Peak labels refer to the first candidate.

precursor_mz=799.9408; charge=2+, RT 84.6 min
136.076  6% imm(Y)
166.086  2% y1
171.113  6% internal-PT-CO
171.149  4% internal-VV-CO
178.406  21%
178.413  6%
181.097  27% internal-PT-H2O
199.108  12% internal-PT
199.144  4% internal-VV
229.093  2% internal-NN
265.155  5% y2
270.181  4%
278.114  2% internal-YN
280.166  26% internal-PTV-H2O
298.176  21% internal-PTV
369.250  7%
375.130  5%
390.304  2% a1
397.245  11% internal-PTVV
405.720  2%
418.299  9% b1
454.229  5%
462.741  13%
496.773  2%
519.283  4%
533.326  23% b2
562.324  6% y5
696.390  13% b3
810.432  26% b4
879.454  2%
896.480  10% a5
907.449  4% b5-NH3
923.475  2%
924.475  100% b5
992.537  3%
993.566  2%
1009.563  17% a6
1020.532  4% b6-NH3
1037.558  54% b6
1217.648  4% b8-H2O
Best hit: (+304.21)-LDYNNIPTVVF - confident
Molecular formula: C69[13C]7H116N14[15N]2O21
Monoisotopic mass: 1597.8676 Da
Mass error: -0.4 ppm
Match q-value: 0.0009
Measured neutral mass: 1597.867 Da
Order not fixed by the main ion series: P7-V9

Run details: The sample was prepared from Homo sapiens. Recorded for this sample: strain: HCT116; material: cell lysate; extract: soluble fraction after 48-58 °C heat gradient; multiplexed treatments: water control, O-acetyl-ADP-ribose, ADP-ribose, nicotinamide, NAD, AMP (1 mM each). Protease for the digest: trypsin. Instrument: Orbitrap Fusion Lumos (fragmentation by HCD).